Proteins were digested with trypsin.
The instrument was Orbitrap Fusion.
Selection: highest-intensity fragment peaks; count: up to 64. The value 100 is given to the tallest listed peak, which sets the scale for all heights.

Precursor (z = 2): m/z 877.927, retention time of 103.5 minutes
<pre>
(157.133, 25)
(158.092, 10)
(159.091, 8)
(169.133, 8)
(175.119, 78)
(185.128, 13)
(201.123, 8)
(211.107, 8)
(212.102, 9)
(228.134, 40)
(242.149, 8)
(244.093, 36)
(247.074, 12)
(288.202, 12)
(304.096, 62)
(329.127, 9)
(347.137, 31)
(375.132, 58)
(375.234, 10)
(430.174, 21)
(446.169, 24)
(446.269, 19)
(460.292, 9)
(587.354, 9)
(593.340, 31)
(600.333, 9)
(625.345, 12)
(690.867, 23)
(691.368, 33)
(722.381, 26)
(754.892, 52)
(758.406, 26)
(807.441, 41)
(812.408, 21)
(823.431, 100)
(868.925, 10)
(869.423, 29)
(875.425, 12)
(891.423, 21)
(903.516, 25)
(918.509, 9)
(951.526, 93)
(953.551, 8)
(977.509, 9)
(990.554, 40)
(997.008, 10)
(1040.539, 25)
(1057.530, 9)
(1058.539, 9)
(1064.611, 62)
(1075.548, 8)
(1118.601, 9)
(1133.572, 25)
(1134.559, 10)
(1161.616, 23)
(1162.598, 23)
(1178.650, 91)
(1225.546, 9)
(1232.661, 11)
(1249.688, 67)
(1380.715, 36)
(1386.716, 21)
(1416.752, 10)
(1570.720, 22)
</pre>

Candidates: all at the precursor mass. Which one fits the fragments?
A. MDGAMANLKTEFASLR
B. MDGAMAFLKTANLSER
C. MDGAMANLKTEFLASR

Option A.

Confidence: highly likely, 90%
Interpreted peaks: 175.119 is y1 +R, 288.202 is y2 +L, 375.234 is y3 +S, 446.269 is y4 +A, 593.340 is y5 +F, 722.381 is y6 +E, 823.431 is y7 +T, 951.526 is y8 +K, 1064.611 is y9 +L, 1178.650 is y10 +N, 1249.688 is y11 +A, 625.345 is y11^2, 1380.715 is y12 +M, 690.867 is y12^2, 754.892 is y14^2 +GA, 812.408 is y15^2 +D, 247.074 is b2 +MD, 304.096 is b3 +G, 375.132 is b4 +A, 158.092 is y1-NH3, 1161.616 is y10-NH3, 1232.661 is y11-NH3, 347.137 is a4, 868.925 is precursor-H2O^2, 869.423 is precursor-NH3^2, 201.123 is internal SL, 228.134 is internal NL, 244.093 is internal DGA, 691.368 is y12^2 13C